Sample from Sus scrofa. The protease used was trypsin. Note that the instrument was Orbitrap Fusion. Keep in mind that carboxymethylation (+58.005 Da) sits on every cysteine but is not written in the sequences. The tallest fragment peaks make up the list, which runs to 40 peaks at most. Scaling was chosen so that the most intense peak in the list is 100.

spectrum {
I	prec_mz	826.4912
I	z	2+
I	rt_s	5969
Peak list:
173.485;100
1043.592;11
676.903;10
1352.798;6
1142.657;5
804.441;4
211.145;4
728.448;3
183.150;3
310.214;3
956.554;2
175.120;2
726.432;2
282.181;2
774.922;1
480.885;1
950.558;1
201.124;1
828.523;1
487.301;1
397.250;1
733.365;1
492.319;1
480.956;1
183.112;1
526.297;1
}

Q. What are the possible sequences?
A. VTVPLVSEVQIAQLR
Estimated confidence: firm, 99%

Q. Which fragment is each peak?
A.
m/z 175.120: y1
m/z 183.112: b2-H2O
m/z 201.124: b2
m/z 282.181: b3-H2O
m/z 310.214: int VPL
m/z 397.250: b4
m/z 487.301: y4
m/z 492.319: b5-H2O
m/z 676.903: y12^2+
m/z 726.432: y13^2+
m/z 728.448: y6
m/z 956.554: y8
m/z 1043.592: y9
m/z 1142.657: y10
m/z 1352.798: y12

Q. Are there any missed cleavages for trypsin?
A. Zero.

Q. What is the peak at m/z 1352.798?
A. The signal at m/z 1352.798 is annotated y12: the last 12 residues (PLVSEVQIAQLR), charge 1+.

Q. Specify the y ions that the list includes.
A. y1, y4, y6, y8, y9, y10, y12 and y13.

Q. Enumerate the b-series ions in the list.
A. b2 and b4.